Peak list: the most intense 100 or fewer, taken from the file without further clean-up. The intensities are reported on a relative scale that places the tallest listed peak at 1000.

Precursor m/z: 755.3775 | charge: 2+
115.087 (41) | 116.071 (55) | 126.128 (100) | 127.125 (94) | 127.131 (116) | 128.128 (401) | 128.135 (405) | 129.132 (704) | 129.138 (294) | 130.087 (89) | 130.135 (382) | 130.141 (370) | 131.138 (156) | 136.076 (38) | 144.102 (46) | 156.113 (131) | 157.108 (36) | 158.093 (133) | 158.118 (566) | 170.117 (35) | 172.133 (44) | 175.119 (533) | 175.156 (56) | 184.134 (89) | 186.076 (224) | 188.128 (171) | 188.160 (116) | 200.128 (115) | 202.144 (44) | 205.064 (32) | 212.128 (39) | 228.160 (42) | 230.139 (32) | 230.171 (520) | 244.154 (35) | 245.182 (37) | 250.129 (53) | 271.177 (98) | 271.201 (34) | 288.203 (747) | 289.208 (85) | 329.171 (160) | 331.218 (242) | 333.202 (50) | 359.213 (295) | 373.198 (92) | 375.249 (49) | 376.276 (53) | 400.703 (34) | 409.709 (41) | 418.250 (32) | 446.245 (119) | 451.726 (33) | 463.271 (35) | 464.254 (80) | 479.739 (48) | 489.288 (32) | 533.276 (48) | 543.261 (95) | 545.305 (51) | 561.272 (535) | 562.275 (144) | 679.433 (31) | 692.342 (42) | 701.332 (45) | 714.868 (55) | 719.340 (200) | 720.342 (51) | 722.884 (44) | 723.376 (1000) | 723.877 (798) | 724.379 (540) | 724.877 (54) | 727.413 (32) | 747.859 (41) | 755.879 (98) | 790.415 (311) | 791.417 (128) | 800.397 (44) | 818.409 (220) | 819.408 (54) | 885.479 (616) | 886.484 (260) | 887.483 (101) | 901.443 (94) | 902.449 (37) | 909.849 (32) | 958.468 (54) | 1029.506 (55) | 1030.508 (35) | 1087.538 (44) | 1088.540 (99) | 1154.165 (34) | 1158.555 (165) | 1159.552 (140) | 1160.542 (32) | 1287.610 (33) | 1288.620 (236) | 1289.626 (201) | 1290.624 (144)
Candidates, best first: {"[TMT6plex]-ESN[Deamidated]GTVM[Oxidation]GAELR": "high, 99%"}
Calculated monoisotopic mass: 1508.7344 Da
Share of listed intensity explained: 75%
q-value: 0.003
Protein: Myosin light chain 4 (Myl4, P09541)
Position in protein: 141-152
Precursor neutral mass: 1508.740 Da
Order not shown by the fragments: G4-T5, G8-E10
What each peak is: 175.119 is y(1), 288.203 is y(2), 545.305 is y(5), 692.342 is y(6), 359.213 is b(1), 446.245 is b(2), 561.272 is b(3), 719.340 is b(5), 818.409 is b(6), 157.108 is y(1)-H2O, 158.093 is y(1)-NH3, 271.177 is y(2)-NH3, 727.413 is y(7)-CH4SO, 885.479 is y(9)-CH4SO, 1087.538 is y(11)-CH4SO, 543.261 is b(3)-H2O, 701.332 is b(5)-H2O, 800.397 is b(6)-H2O, 901.443 is b(7)-CH4SO, 958.468 is b(8)-CH4SO, 1029.506 is b(9)-CH4SO, 1158.555 is b(10)-CH4SO, 331.218 is a(1), 418.250 is a(2), 533.276 is a(3), 790.415 is a(6), 723.376 is precursor-CH4SO(2+), 230.171 is whole tag, 126.128 is reporter, 127.125 is reporter, 127.131 is reporter, 128.128 is reporter, 128.135 is reporter, 129.132 is reporter, 129.138 is reporter, 130.135 is reporter, 130.141 is reporter, 131.138 is reporter, 289.208 is y(2) iso1, 562.275 is b(3) iso1, 720.342 is b(5) iso1, 723.877 is precursor-CH4SO(2+) iso1, 724.379 is precursor-CH4SO(2+) iso2, 724.877 is precursor-CH4SO(2+) iso3, 791.417 is a(6) iso1, 819.408 is b(6) iso1, 886.484 is y(9)-CH4SO iso1, 887.483 is y(9)-CH4SO iso2, 902.449 is b(7)-CH4SO iso1, 1030.508 is b(9)-CH4SO iso1, 1159.552 is b(10)-CH4SO iso1

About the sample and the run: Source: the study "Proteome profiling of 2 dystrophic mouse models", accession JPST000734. Source species: Mus musculus. Protease for the digest: trypsin. MS instrument: Q Exactive | fragmentation: HCD.